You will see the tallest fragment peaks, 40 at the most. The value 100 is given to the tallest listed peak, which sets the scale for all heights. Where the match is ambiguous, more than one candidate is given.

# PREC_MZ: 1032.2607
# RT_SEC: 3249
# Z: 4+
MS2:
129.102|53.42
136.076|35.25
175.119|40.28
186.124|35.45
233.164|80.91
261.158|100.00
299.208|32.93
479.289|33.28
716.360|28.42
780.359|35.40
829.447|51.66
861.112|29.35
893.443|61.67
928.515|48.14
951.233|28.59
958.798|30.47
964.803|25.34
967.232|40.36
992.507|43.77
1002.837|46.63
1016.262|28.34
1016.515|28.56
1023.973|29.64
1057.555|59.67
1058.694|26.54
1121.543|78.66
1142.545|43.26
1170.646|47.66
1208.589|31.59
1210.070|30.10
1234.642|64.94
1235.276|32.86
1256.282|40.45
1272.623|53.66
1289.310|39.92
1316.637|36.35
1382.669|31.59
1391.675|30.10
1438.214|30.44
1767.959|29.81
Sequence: IFVGGIKEDTEEHHLRDYFEQYGKIEVIEIM(+15.99)TDR
Chance of being right: 0.90
PTMs: oxidation on M31; Molecular formula: C184H281N47O59S; Mass error: -0.4 ppm; Share of listed intensity explained: 71%; Order not fixed by the main ion series: I1-F2, G4-E20, Y22-G23, E29-D33
Marked peaks:
mz,ion
136.076,immonium Y
175.119,y1+
186.124,int(GK)
233.164,a2+
261.158,b2+
299.208,int(GIK)
716.360,y6-CH4SO+
780.359,y6+
829.447,y7-CH4SO+
893.443,y7+
928.515,y8-CH4SO+
964.803,b24+++
967.232,y32++++
992.507,y8+
1016.262,prec-CH4SO++++
1016.515,prec-CH4SO++++ isotope
1057.555,y9-CH4SO+
1121.543,y9+
1170.646,y10-CH4SO+
1208.589,b20++
1234.642,y10+
1256.282,y31+++
1272.623,b21++
1289.310,y32+++
1382.669,b23++
1438.214,b24-NH3++

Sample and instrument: Source species: Homo sapiens. Sample conditions: clinical group: histologically normal; time: fetal; material: heart; extract: basic reversed-phase peptide fractionation; method: basic reversed-phase fractionation, LTQ Orbitrap Elite; fraction: 26. The proteins had been digested by trypsin. Ion dissociation was performed by HCD.